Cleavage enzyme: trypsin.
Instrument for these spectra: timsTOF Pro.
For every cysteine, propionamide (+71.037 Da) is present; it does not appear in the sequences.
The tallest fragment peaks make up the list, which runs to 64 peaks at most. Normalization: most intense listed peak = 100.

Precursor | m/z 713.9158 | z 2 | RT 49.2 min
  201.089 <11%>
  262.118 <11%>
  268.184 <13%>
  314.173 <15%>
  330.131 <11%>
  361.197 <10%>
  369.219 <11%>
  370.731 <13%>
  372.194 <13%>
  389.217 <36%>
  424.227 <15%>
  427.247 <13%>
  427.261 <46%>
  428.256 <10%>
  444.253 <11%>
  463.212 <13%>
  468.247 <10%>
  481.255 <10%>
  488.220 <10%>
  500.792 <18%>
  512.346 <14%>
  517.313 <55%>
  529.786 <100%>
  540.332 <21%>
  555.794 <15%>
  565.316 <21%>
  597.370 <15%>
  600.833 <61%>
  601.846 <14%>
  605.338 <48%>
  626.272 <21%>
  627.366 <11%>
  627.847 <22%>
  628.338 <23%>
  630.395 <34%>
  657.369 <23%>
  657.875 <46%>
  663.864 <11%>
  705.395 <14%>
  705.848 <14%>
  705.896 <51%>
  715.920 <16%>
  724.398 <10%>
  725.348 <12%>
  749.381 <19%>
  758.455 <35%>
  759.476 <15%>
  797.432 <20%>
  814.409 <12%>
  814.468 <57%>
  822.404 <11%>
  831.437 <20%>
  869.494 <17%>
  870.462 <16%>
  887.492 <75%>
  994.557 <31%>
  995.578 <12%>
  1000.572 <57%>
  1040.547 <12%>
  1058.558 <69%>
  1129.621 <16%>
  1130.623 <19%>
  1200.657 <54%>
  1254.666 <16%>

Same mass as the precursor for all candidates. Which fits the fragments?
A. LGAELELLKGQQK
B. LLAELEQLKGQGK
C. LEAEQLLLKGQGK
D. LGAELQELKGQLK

The answer is B. In terms of matched b and y ions, the counts are 1 for A, 16 for B, 6 for C and 1 for D.

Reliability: near certain, 99%
Annotated peaks: 314.173 is internal LAE, 372.194 is y4-NH3, 389.217 is y4, 427.261 is b4, 444.253 is y8++, 500.792 is y9++, 512.346 is a5, 517.313 is y5, 540.332 is b5, 565.316 is y10++, 600.833 is y11++, 630.395 is y6, 657.369 is y12++, 705.395 is p-NH3++, 758.455 is y7, 797.432 is b7, 869.494 is y8-H2O, 870.462 is y8-NH3, 887.492 is y8, 1000.572 is y9, 1129.621 is y10, 1130.623 is y10 13C, 1200.657 is y11